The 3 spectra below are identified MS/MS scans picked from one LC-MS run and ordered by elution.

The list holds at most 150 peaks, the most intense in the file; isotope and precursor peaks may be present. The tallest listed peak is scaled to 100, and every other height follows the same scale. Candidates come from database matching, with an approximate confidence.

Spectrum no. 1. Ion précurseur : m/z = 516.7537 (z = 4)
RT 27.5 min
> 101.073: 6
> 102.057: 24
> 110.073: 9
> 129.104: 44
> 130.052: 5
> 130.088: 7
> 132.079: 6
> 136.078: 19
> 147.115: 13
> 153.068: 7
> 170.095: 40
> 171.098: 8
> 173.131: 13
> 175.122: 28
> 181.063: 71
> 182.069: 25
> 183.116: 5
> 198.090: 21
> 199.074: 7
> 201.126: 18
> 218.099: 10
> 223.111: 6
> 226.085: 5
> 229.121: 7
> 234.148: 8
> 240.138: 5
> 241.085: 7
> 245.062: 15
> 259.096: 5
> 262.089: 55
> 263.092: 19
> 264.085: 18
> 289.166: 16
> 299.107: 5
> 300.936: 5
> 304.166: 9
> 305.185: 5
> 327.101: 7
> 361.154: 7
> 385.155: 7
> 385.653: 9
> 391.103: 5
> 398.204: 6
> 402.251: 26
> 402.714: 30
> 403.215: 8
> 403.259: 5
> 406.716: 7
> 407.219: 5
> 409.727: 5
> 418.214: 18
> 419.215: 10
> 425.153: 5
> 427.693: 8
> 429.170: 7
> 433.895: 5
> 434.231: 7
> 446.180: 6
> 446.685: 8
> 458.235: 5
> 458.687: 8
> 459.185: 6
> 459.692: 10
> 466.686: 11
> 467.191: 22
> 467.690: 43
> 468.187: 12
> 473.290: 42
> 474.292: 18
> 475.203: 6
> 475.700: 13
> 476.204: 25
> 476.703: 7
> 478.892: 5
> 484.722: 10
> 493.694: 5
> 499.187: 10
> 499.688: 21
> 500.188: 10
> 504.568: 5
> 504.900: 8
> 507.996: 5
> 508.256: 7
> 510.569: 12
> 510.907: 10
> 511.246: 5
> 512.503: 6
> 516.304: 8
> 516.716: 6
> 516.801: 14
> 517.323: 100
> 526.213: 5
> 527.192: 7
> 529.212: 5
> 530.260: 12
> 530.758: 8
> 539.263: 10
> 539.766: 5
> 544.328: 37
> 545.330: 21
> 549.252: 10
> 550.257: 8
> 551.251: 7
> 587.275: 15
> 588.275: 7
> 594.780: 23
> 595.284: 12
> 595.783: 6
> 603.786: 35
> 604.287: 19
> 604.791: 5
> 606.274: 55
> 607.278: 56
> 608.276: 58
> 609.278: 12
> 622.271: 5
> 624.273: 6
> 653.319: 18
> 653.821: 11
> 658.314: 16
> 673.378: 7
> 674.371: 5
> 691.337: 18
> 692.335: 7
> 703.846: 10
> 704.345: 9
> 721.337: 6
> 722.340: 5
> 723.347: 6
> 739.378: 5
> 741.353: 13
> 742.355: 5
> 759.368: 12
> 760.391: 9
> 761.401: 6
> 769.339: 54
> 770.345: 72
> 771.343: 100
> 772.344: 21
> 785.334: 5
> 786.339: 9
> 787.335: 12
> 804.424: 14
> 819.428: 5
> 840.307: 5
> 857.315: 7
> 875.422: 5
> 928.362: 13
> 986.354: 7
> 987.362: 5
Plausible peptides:
- KAEEEATVEEEKGAEEASK (90%)
Molecular formula: C84H138N22O38 | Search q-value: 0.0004 | Stretches of unproven order: K1-E4, G13-E15
Interpreted peaks: 147.115 is y1 | 234.148 is y2 | 305.185 is y3 | 434.231 is y4 | 691.337 is y7 | 819.428 is y8 | 539.263 is y10++ | 603.786 is y11++ | 653.319 is y12++ | 703.846 is y13++ | 458.235 is b4 | 587.275 is b5 | 658.314 is b6 | 759.368 is b7 | 129.104 is y1-H2O | 130.088 is y1-NH3 | 530.260 is y10-H2O++ | 594.780 is y11-H2O++ | 183.116 is b2-NH3 | 741.353 is b7-H2O | 102.057 is E immonium | 530.758 is y10-H2O++ isotope | 539.766 is y10++ isotope | 588.275 is b5 isotope | 595.284 is y11-H2O++ isotope | 595.783 is y11-H2O++ 2nd isotope | 604.287 is y11++ isotope | 604.791 is y11++ 2nd isotope | 653.821 is y12++ isotope | 692.335 is y7 isotope | 704.345 is y13++ isotope | 742.355 is b7-H2O isotope
Further peaks fit a co-eluting peptide: NM[Oxidation]YGMNER/2 at m/z 515.72, with 175.122 is y1 | 262.089 is b2 | 304.166 is y2 | 425.153 is b3 | 549.252 is y4 | 606.274 is y5 | 769.339 is y6

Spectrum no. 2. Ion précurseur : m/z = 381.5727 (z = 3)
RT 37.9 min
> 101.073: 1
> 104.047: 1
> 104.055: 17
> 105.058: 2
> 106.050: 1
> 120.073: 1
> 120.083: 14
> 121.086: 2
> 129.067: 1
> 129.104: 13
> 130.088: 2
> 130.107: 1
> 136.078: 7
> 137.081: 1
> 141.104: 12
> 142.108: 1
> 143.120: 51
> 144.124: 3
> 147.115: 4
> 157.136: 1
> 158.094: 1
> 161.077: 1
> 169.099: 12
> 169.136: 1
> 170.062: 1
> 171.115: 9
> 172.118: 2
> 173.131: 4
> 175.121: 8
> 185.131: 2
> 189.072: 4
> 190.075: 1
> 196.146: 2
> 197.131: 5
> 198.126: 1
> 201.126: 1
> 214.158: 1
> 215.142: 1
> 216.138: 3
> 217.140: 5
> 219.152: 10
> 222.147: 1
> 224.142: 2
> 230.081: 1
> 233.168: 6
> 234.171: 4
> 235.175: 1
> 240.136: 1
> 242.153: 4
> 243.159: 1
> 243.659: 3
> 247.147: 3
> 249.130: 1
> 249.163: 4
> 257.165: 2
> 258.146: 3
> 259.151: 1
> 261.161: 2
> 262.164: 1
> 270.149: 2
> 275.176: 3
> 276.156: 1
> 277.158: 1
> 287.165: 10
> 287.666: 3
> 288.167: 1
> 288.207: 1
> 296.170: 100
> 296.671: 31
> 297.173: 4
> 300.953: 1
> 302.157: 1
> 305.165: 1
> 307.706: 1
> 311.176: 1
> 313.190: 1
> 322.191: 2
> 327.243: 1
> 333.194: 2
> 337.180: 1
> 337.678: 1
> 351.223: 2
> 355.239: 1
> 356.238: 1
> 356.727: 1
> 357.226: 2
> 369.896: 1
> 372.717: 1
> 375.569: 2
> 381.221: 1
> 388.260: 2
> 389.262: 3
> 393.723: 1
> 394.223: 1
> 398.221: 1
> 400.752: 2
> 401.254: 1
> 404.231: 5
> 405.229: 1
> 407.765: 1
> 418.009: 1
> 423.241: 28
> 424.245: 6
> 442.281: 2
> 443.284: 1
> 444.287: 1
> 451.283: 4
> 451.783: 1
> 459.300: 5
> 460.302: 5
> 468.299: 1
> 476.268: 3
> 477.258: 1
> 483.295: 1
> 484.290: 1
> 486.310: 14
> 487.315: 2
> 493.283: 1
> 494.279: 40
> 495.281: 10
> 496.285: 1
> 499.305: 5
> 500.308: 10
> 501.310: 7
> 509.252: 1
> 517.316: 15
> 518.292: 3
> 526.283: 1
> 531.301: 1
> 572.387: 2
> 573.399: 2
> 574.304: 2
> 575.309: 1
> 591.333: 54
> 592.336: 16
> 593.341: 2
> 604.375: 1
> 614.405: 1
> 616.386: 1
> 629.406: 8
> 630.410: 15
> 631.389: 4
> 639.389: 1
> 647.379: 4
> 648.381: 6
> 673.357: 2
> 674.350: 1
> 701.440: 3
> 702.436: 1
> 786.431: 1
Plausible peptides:
- QLSLSKPTLR (90%)
Molecular formula: C50H91N15O15 | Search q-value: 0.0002 | Stretches of unproven order: Q1-L2, P7-T8
Interpreted peaks: 175.121 is y1 | 288.207 is y2 | 486.310 is y4 | 243.659 is y4++ | 614.405 is y5 | 307.706 is y5++ | 701.440 is y6 | 351.223 is y6++ | 407.765 is y7++ | 451.283 is y8++ | 242.153 is b2 | 158.094 is y1-NH3 | 468.299 is y4-H2O | 224.142 is b2-H2O | 311.176 is b3-H2O | 639.389 is b6-H2O | 101.073 is a1 | 214.158 is a2 | 375.569 is precursor-H2O+++ | 243.159 is b2 isotope | 451.783 is y8++ isotope | 487.315 is y4 isotope
Further peaks fit a co-eluting peptide: MGIALQK/2 at m/z 380.73, with 147.115 is y1 | 189.072 is b2 | 275.176 is y2 | 302.157 is b3 | 388.260 is y3 | 459.300 is y4 | 572.387 is y5 | 629.406 is y6

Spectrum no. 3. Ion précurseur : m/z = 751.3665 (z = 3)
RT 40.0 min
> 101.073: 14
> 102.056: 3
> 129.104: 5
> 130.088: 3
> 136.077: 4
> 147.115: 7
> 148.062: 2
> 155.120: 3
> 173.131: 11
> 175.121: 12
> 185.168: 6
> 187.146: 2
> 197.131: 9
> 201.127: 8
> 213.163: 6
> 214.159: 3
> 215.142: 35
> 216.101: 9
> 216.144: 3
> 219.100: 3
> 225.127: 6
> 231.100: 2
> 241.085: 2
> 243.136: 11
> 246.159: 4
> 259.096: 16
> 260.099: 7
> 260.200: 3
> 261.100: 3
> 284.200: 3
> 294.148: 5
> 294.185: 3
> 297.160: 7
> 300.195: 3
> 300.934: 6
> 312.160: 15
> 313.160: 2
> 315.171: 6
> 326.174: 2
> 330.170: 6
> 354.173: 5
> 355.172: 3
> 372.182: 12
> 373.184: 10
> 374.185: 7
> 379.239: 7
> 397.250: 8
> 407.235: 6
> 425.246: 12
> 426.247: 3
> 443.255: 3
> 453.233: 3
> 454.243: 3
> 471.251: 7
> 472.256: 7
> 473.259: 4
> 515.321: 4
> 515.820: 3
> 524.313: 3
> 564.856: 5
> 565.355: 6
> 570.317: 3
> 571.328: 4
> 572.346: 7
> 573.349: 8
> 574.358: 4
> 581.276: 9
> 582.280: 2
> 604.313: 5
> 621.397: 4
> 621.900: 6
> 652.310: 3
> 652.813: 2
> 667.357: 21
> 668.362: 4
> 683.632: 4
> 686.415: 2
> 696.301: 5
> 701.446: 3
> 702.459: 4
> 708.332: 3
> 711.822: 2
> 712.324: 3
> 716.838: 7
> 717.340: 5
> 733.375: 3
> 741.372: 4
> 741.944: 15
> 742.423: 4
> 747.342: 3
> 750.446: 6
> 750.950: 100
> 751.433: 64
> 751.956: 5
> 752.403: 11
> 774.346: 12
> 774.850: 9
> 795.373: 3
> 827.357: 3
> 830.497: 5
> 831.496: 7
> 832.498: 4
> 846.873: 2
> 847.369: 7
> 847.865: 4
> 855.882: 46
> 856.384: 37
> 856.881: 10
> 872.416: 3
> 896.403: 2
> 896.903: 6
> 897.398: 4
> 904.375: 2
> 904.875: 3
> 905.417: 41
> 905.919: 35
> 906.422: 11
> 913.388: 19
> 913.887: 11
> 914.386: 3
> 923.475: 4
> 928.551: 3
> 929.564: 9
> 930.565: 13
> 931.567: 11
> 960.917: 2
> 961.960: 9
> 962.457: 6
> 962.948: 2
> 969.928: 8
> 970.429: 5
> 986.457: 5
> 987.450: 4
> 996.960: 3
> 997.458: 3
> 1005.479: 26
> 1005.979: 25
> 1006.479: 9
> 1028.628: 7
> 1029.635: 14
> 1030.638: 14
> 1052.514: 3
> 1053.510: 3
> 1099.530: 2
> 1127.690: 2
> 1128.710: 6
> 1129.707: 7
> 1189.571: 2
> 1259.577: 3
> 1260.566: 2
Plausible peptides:
- ELSIVYDENHEKVDQYDR (99%)
Molecular formula: C97H146N26O36 | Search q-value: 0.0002 | Stretches of unproven order: E1-L2, Q15-D17
Interpreted peaks: 175.121 is y1 | 581.276 is y4 | 696.301 is y5 | 795.373 is y6 | 923.475 is y7 | 1052.514 is y8 | 1189.571 is y9 | 652.310 is y10++ | 716.838 is y11++ | 774.346 is y12++ | 855.882 is y13++ | 905.417 is y14++ | 961.960 is y15++ | 1005.479 is y16++ | 243.136 is b2 | 330.170 is b3 | 443.255 is b4 | 453.233 is y7-H2O++ | 708.332 is y11-NH3++ | 846.873 is y13-H2O++ | 847.369 is y13-NH3++ | 896.403 is y14-H2O++ | 896.903 is y14-NH3++ | 996.960 is y16-NH3++ | 225.127 is b2-H2O | 312.160 is b3-H2O | 425.246 is b4-H2O | 524.313 is b5-H2O | 102.056 is a1 | 215.142 is a2 | 173.131 is int LS-CO | 185.168 is int IV-CO | 201.127 is int LS | 213.163 is int IV | 300.195 is int SIV | 101.073 is Q immonium | 136.077 is Y immonium | 216.144 is a2 isotope | 313.160 is b3-H2O isotope | 426.247 is b4-H2O isotope | 582.280 is y4 isotope | 652.813 is y10++ isotope | 717.340 is y11++ isotope | 774.850 is y12++ isotope | 847.865 is y13-NH3++ isotope | 856.384 is y13++ isotope | 856.881 is y13++ 2nd isotope | 897.398 is y14-NH3++ isotope | 905.919 is y14++ isotope | 906.422 is y14++ 2nd isotope | 962.457 is y15++ isotope | 997.458 is y16-NH3++ isotope | 1005.979 is y16++ isotope | 1006.479 is y16++ 2nd isotope | 1053.510 is y8 isotope

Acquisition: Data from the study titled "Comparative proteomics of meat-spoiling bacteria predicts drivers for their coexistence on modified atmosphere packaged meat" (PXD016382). Recorded for this sample: material: bacterial cells; medium: meat simulation medium; time: exponential growth phase. The enzyme used for digestion was trypsin. MS2 spectra: HCD, acquired on Q Exactive HF-X.